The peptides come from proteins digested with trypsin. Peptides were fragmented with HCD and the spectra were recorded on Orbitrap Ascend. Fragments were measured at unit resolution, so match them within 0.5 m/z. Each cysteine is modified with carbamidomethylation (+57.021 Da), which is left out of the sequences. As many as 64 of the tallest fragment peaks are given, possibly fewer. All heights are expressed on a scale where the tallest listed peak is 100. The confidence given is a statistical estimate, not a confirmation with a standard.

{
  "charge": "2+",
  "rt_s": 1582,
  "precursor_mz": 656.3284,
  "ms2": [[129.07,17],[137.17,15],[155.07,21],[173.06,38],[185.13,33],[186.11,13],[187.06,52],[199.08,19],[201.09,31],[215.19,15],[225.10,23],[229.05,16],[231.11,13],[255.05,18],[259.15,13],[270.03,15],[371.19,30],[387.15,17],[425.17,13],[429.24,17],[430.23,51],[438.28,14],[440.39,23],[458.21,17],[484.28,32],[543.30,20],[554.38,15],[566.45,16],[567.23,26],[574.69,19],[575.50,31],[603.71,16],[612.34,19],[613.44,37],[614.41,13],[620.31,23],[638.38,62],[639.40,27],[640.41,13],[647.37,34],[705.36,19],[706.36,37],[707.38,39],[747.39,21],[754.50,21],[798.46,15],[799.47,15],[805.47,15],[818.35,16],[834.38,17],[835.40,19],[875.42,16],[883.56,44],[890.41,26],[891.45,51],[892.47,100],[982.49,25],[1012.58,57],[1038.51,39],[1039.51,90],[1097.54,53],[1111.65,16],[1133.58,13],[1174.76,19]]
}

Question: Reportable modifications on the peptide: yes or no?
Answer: Yep: a heavy SILAC label on K12.

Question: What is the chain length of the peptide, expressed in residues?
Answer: It contains 12 residues.

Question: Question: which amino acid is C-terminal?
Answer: Lysine (K).

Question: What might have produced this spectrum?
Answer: EAVEENGVITDK(+8.01) (prob. 0.99)

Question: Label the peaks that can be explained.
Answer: 137.17 (y1-H2O) | 155.07 (y1) | 173.06 (a2) | 201.09 (b2) | 270.03 (y2) | 371.19 (y3) | 429.24 (b4) | 484.28 (y4) | 640.41 (y6) | 647.37 (parent-H2O²⁺) | 754.50 (y7) | 883.56 (y8) | 1012.58 (y9) | 1111.65 (y10)

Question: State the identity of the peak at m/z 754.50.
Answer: m/z 754.50 is y7: the last 7 residues (NGVITDK), charge 1+.

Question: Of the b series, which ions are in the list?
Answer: b2 and b4.

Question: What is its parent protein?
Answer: Lymphokine-activated killer T-cell-originated protein kinase (PBK, Q96KB5), residues 216 to 227.